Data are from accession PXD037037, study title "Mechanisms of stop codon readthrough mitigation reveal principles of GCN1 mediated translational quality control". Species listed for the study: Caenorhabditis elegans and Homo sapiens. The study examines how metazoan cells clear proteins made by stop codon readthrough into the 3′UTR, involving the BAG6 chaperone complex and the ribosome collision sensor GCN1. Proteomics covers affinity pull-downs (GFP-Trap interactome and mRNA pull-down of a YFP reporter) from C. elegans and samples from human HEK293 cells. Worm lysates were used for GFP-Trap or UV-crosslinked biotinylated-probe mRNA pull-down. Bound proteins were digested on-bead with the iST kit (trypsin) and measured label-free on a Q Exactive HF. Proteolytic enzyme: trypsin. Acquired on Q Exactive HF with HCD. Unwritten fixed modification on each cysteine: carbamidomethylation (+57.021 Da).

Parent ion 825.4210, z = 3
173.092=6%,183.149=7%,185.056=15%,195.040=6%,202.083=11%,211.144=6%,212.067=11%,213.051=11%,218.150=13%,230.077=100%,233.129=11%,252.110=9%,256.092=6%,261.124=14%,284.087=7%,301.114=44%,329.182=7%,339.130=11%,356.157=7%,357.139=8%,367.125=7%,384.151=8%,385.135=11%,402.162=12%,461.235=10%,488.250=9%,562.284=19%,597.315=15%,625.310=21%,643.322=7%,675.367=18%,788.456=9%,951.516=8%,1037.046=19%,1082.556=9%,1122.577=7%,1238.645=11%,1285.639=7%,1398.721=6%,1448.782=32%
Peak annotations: 173.092 -> int. AT; 183.149 -> int. PI-CO; 202.083 -> a2; 211.144 -> int. PI; 212.067 -> b2-H2O; 213.051 -> b2-NH3; 218.150 -> y2; 230.077 -> b2; 233.129 -> int. PY-CO; 252.110 -> int. NH; 261.124 -> int. PY; 284.087 -> b3-NH3; 301.114 -> b3; 329.182 -> y3-H2O; 384.151 -> b4-H2O; 385.135 -> b4-NH3; 402.162 -> b4; 461.235 -> y4; 488.250 -> int. PYIN; 562.284 -> y5; 625.310 -> int. PYINH; 675.367 -> y6; 788.456 -> y7; 951.516 -> y8; 1037.046 -> y18++; 1082.556 -> y9; 1238.645 -> y11; 1448.782 -> y13
Leading candidate: DNATPYINHPIGVMYILTNEAK
Estimated probability: 0.99
Close rivals: n/a
PTMs: none
Chemical formula: C111H172N28O34S
Calculated monoisotopic mass: 2473.2311 Da
Bonds covered: 12 of 21
Source protein: Guanosine-3',5'-bis(diphosphate) 3'-pyrophosphohydrolase MESH1 (CELE_ZK909.3, O18307)
Residues the ladder does not order: D1-N2, P5-H9, P10-I11, G12-V13, N19-E20, A21-K22